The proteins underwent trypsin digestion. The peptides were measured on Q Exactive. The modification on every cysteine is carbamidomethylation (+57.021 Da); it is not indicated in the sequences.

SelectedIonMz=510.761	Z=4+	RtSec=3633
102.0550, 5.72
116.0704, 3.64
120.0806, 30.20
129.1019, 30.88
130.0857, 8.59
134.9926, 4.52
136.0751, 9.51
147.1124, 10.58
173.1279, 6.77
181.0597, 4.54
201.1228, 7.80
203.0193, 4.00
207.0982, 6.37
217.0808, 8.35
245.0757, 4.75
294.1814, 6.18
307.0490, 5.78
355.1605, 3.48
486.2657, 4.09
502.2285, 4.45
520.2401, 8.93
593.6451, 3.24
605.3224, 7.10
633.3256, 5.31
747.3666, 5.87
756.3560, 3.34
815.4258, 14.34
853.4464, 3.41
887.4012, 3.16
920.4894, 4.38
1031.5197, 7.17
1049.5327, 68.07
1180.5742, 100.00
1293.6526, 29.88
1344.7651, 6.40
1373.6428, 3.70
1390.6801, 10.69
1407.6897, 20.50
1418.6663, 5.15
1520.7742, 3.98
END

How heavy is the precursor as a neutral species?
2039.015 Da, the result of (m/z minus 1.00728) times 4.

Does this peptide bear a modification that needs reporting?
None to report.

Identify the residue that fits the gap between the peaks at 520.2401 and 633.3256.
They sit 113.0855 apart, and that matches leucine or isoleucine (L/I) (residue mass 113.0841).

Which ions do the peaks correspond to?
147.1124 is y1, 294.1814 is y2, 920.4894 is y7, 1049.5327 is y8, 1180.5742 is y9, 1293.6526 is y10, 1407.6897 is y11, 1520.7742 is y12, 245.0757 is b2, 520.2401 is b4, 633.3256 is b5, 747.3666 is b6, 129.1019 is y1-H2O, 130.0857 is y1-NH3, 1031.5197 is y8-H2O, 1390.6801 is y11-NH3, 355.1605 is b3-H2O, 502.2285 is b4-H2O, 217.0808 is a2, 605.3224 is a5, 102.0550 is Imm-E, 120.0806 is Imm-F

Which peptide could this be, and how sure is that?
DEKFLNLMERLNENFK
Est. probability: 0.99
Close rivals: none found

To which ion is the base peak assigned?
Assignment for m/z 1180.5742: y9, i.e. the last 9 residues (MERLNENFK), charge 1+.